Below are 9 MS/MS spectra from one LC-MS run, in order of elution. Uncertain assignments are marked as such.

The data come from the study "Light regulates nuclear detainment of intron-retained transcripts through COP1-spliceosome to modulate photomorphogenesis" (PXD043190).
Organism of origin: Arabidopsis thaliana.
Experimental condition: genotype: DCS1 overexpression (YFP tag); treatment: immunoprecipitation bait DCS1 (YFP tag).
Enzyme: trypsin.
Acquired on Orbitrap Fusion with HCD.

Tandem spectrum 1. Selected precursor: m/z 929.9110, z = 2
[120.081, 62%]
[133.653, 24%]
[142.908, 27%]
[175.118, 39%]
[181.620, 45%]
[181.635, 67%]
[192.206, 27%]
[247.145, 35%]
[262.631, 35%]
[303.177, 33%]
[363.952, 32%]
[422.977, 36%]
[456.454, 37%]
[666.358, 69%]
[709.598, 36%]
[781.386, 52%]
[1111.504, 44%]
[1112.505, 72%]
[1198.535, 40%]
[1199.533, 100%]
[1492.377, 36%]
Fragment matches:
175.118 → y1+
303.177 → y2+
666.358 → y5+
781.386 → y6+
1111.504 → y9+
1198.535 → y10+
247.145 → b2+
120.081 → immonium F
Peptide: VFGDNQSSNEDSYIQR (90%)
Precursor error: -3.0 ppm; Matched intensity: 39%; Peptide ends: one end was not made by the enzyme

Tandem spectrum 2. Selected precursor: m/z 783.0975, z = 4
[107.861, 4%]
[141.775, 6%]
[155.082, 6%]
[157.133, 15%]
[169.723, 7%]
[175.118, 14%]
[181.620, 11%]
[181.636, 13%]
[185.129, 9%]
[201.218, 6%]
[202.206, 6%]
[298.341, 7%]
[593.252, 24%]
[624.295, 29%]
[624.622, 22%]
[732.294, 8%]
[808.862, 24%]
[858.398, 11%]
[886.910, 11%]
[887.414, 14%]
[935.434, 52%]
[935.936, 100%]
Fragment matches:
175.118 → y1+
593.252 → y5+
808.862 → y15++
858.398 → y16++
886.910 → y17++
935.434 → y18++
185.129 → b2+
157.133 → a2+
155.082 → int PG
887.414 → y17++ 13C
935.936 → y18++ 13C
Peptide: ALNDDDSPTETTPGVGSAVEDRPPDSSEDR (60%)

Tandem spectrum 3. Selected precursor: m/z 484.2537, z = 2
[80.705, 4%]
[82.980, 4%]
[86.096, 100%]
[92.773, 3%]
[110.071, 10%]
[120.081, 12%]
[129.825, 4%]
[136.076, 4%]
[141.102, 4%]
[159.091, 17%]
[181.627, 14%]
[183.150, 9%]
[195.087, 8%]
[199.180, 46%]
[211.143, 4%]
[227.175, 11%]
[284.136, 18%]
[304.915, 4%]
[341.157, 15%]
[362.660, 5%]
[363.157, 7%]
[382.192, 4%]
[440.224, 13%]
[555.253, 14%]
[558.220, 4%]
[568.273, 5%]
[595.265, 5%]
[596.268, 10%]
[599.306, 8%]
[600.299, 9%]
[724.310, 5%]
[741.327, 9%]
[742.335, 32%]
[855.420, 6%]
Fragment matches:
284.136 → y2+
341.157 → y3+
440.224 → y4+
555.253 → y5+
741.327 → y6+
227.175 → b2+
724.310 → y6-NH3+
362.660 → y6-NH3++
199.180 → a2+
195.087 → int GH
86.096 → immonium L/I
110.071 → immonium H
159.091 → immonium W
Peptide: ILWDVGHQ (99%)
Precursor error: +0.5 ppm; Matched intensity: 64%; Peptide ends: one end was not made by the enzyme

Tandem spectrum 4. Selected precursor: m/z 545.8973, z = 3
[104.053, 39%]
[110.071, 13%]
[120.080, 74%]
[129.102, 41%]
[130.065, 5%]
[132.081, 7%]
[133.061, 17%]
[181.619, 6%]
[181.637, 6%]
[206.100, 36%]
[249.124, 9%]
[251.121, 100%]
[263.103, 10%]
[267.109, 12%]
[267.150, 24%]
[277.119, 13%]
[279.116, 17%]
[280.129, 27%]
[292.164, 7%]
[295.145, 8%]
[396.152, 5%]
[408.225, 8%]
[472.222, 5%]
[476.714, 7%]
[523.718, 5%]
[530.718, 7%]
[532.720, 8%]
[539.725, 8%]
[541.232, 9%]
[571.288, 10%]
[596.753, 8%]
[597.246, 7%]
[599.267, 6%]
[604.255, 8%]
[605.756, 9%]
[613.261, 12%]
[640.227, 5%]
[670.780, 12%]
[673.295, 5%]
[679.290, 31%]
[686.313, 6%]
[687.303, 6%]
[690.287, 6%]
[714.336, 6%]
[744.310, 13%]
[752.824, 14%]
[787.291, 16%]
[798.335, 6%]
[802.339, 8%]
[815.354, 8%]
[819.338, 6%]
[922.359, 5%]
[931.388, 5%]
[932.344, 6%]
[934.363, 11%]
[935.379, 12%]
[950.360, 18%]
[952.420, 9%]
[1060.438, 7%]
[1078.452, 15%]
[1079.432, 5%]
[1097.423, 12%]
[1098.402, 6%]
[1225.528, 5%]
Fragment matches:
133.061 → y1+
280.129 → y2+
408.225 → y3+
571.288 → y4+
686.313 → y5+
815.354 → y6+
952.420 → y7+
476.714 → y7++
541.232 → y8++
605.756 → y9++
679.290 → y10++
752.824 → y11++
279.116 → b2+
950.360 → b7+
263.103 → y2-NH3+
798.335 → y6-NH3+
935.379 → y7-NH3+
532.720 → y8-NH3++
596.753 → y9-H2O++
597.246 → y9-NH3++
670.780 → y10-NH3++
744.310 → y11-NH3++
251.121 → a2+
249.124 → int FE-CO
267.109 → int EH
267.150 → int FF-CO
277.119 → int FE
292.164 → int YK
295.145 → int FF
396.152 → int EEH
104.053 → immonium M
110.071 → immonium H
120.080 → immonium F
Peptide: MFFEEHEDYKFN (99%)
Precursor error: -0.7 ppm; Matched intensity: 66%; Peptide ends: one end was not made by the enzyme

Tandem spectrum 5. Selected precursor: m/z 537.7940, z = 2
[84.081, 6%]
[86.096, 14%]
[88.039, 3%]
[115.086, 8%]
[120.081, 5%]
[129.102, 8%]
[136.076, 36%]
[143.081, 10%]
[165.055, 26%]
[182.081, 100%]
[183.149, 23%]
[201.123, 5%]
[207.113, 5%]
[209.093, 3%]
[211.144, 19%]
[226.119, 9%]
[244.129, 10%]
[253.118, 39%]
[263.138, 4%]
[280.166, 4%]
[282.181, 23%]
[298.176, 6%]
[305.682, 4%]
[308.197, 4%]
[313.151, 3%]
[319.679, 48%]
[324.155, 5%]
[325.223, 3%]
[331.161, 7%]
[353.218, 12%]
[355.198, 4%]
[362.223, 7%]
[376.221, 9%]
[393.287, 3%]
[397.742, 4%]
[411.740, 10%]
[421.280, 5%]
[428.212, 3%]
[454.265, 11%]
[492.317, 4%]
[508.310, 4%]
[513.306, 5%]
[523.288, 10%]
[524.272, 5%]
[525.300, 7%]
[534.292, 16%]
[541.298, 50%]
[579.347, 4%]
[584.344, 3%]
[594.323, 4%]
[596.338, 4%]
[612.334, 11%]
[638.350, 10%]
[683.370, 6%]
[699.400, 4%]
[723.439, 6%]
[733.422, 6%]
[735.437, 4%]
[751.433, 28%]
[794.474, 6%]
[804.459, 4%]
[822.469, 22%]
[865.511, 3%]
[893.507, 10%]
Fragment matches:
182.081 → y1+
253.118 → y2+
324.155 → y3+
534.292 → y5+
244.129 → b2+
331.161 → b3+
428.212 → b4+
541.298 → b5+
638.350 → b6+
319.679 → b6++
751.433 → b7+
376.221 → b7++
822.469 → b8+
411.740 → b8++
893.507 → b9+
226.119 → b2-H2O+
313.151 → b3-H2O+
523.288 → b5-H2O+
524.272 → b5-NH3+
733.422 → b7-H2O+
804.459 → b8-H2O+
88.039 → a1+
513.306 → a5+
723.439 → a7+
794.474 → a8+
865.511 → a9+
115.086 → int AA-CO
143.081 → int AA
183.149 → int PL-CO
211.144 → int PL
280.166 → int SPL-H2O
282.181 → int PIA
298.176 → int SPL
308.197 → int PLP
353.218 → int PIAA
421.280 → int PLPI
492.317 → int PLPIA
84.081 → immonium K-NH3
86.096 → immonium L/I
136.076 → immonium Y
Peptide: DKSPLPIAAY (99%)
Precursor error: -2.1 ppm; Matched intensity: 81%; Peptide ends: one end was not made by the enzyme

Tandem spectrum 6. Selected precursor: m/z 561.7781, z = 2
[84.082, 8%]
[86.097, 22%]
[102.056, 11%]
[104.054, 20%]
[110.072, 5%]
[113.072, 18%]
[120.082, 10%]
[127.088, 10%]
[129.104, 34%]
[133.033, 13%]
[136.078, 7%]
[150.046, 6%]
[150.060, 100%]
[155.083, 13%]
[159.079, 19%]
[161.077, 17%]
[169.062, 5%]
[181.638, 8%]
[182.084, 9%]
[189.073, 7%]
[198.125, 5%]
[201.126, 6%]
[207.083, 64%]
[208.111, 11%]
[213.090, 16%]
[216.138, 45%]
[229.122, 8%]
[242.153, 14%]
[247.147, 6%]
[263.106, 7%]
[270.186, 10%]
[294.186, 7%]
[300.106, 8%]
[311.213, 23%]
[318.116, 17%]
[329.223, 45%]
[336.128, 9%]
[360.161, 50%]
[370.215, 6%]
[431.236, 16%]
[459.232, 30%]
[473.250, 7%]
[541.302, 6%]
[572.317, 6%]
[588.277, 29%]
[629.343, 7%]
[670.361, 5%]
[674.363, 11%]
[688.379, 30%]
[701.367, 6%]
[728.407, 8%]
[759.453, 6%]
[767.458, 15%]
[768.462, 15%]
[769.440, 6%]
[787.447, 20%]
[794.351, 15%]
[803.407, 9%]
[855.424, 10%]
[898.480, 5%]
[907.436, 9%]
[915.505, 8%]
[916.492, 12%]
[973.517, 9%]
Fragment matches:
150.060 → y1+
207.083 → y2+
336.128 → y3+
794.351 → y7+
907.436 → y8+
216.138 → b2+
329.223 → b3+
541.302 → b5+
688.379 → b6+
787.447 → b7+
916.492 → b8+
973.517 → b9+
189.073 → y2-H2O+
318.116 → y3-H2O+
198.125 → b2-H2O+
311.213 → b3-H2O+
670.361 → b6-H2O+
769.440 → b7-H2O+
898.480 → b8-H2O+
759.453 → a7+
201.126 → int VE-CO
213.090 → int PD
229.122 → int VE
247.147 → int FV
263.106 → int DF
360.161 → int PDF
459.232 → int PDFV
473.250 → int IPDF
588.277 → int PDFVE
84.082 → immonium K-NH3
86.097 → immonium L/I
102.056 → immonium E
104.054 → immonium M
120.082 → immonium F
Peptide: SKIPDFVEGM (99%)
Precursor error: -0.9 ppm; Matched intensity: 67%; Peptide ends: one end was not made by the enzyme

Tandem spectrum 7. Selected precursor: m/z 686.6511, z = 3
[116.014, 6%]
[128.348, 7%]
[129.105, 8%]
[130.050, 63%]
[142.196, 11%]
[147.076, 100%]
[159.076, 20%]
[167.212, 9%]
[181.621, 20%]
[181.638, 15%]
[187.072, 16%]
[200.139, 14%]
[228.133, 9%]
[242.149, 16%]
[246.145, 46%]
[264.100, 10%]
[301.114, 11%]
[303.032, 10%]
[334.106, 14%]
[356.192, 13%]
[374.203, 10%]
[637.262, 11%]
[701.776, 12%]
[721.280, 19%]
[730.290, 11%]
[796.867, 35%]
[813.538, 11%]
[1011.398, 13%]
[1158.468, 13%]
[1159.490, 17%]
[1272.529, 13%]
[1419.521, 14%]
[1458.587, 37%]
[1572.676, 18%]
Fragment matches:
147.076 → y1+
246.145 → y2+
374.203 → y3+
187.072 → b2+
1011.398 → b9+
1158.468 → b10+
1272.529 → b11+
1458.587 → b13+
130.050 → y1-NH3+
228.133 → y2-H2O+
356.192 → y3-H2O+
721.280 → b13-NH3++
159.076 → a2+
242.149 → int IQ
301.114 → int NEG
Peptide: DATEVNHEDFNEGIIQVQ (90%)
Precursor error: -1.1 ppm; Matched intensity: 61%; Peptide ends: one end was not made by the enzyme

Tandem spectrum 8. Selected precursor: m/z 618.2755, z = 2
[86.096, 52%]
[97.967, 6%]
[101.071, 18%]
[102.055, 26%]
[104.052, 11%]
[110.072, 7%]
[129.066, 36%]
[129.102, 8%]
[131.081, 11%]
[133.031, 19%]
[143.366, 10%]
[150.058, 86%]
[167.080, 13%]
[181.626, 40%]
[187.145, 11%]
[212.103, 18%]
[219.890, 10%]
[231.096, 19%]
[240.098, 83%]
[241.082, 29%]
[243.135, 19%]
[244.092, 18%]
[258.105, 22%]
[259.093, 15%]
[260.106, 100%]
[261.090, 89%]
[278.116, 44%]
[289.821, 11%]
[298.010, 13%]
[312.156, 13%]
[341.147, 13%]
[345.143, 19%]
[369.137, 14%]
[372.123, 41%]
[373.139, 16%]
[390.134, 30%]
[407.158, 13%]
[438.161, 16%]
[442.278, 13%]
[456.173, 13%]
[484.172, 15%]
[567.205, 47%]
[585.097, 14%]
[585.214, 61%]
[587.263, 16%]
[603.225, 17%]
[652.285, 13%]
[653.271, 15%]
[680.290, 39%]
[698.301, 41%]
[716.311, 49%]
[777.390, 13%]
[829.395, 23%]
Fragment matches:
150.058 → y1+
278.116 → y2+
407.158 → y3+
259.093 → b2+
603.225 → b6+
716.311 → b7+
829.395 → b8+
260.106 → y2-H2O+
261.090 → y2-NH3+
390.134 → y3-NH3+
241.082 → b2-H2O+
369.137 → b4-H2O+
484.172 → b5-H2O+
585.214 → b6-H2O+
698.301 → b7-H2O+
102.055 → a1+
231.096 → a2+
129.066 → int GA
243.135 → int IE
244.092 → int GAD
86.096 → immonium L/I
101.071 → immonium Q
104.052 → immonium M
Peptide: EEGADTLIEQM (99%)
Precursor error: -1.8 ppm; Matched intensity: 59%; Peptide ends: one end was not made by the enzyme

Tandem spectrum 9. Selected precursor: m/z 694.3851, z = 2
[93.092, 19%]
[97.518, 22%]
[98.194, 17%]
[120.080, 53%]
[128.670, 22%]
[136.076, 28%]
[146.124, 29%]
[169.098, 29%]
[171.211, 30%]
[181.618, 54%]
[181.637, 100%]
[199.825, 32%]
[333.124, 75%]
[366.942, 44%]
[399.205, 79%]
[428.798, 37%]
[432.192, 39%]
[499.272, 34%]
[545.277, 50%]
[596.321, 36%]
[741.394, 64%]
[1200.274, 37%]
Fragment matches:
333.124 → b3+
432.192 → b4+
545.277 → b5+
741.394 → b7+
120.080 → immonium F
Peptide: ANM[+15.9949]VLPVPAFTVL (80%)